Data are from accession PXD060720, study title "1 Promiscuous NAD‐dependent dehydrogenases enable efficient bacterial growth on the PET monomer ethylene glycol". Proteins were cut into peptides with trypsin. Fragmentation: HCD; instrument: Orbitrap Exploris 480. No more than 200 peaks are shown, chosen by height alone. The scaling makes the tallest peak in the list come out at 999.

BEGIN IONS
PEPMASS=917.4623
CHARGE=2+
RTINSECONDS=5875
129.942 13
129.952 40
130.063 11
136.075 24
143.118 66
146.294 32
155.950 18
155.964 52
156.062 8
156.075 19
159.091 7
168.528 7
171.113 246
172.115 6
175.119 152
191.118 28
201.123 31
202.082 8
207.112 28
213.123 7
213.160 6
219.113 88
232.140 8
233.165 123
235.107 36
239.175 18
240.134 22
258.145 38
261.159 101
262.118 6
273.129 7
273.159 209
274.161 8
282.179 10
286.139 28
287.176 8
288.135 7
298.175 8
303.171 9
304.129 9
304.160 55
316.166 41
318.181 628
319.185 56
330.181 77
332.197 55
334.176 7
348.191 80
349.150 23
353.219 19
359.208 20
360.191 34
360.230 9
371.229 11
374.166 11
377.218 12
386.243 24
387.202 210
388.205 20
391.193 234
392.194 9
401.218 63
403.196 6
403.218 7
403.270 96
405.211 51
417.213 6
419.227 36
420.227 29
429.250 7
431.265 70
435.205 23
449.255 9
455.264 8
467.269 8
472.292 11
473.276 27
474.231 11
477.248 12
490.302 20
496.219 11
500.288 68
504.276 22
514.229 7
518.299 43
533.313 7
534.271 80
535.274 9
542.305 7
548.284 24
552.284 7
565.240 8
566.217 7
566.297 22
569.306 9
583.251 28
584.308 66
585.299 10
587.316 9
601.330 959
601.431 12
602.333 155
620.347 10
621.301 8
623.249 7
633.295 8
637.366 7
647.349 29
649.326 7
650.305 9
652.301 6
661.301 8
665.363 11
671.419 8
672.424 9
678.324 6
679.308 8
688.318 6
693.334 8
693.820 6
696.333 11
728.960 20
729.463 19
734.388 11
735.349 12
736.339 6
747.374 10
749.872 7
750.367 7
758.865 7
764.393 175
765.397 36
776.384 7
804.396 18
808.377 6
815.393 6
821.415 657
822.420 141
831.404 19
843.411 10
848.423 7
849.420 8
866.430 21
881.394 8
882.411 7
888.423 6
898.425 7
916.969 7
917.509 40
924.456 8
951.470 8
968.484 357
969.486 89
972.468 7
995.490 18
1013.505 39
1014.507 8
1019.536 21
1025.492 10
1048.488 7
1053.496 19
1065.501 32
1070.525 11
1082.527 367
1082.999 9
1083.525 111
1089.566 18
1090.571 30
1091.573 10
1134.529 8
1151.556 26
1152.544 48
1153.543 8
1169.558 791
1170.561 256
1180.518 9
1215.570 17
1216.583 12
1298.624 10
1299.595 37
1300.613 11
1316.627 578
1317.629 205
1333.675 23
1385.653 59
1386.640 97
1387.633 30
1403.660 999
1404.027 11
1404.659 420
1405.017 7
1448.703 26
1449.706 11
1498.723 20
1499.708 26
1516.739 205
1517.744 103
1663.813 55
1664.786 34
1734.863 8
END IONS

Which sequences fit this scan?
VAFLSFSNFGYPISER
Chance of being right: 99%

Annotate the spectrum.
136.075 [immonium Y], 143.118 [a2], 171.113 [b2], 172.115 [b2 M+1], 175.119 [y1], 191.118 [int(AF-CO)], 201.123 [int(LS)], 202.082 [int(SN)], 207.112 [int(SF-CO)], 219.113 [int(AF)], 233.165 [int(FL-CO)], 235.107 [int(SF)], 261.159 [int(FL)], 262.118 [int(NF)], 298.175 [int(PIS)], 304.160 [y2], 318.181 [b3], 319.185 [b3 M+1], 330.181 [int(FLS-H2O)], 332.197 [int(AFL)], 348.191 [int(FLS)], 349.150 [int(FSN)], 374.166 [y3-NH3], 391.193 [y3], 392.194 [y3 M+1], 403.270 [a4], 419.227 [int(AFLS)], 431.265 [b4], 490.302 [a5], 496.219 [int(FSNF)], 500.288 [b5-H2O], 504.276 [y4], 518.299 [b5], 584.308 [y5-NH3], 601.330 [y5], 602.333 [y5 M+1], 637.366 [a6], 647.349 [b6-H2O], 650.305 [y11-NH3++], 665.363 [b6], 693.334 [y12-H2O++], 693.820 [y12-NH3++], 734.388 [b7-H2O], 747.374 [y6-NH3], 749.872 [y13-H2O++], 750.367 [y13-NH3++], 764.393 [y6], 765.397 [y6 M+1], 821.415 [y7], 822.420 [y7 M+1], 848.423 [b8-H2O], 849.420 [b8-NH3], 968.484 [y8], 969.486 [y8 M+1], 995.490 [b9-H2O], 1013.505 [b9], 1014.507 [b9 M+1], 1053.496 [b10-NH3], 1065.501 [y9-NH3], 1070.525 [b10], 1082.527 [y9], 1083.525 [y9 M+1], 1151.556 [y10-H2O], 1169.558 [y10], 1170.561 [y10 M+1], 1298.624 [y11-H2O], 1299.595 [y11-NH3], 1316.627 [y11], 1317.629 [y11 M+1], 1385.653 [y12-H2O], 1386.640 [y12-NH3], 1387.633 [y12-NH3 M+1], 1403.660 [y12], 1404.659 [y12 M+1], 1498.723 [y13-H2O], 1499.708 [y13-NH3], 1516.739 [y13], 1517.744 [y13 M+1], 1663.813 [y14]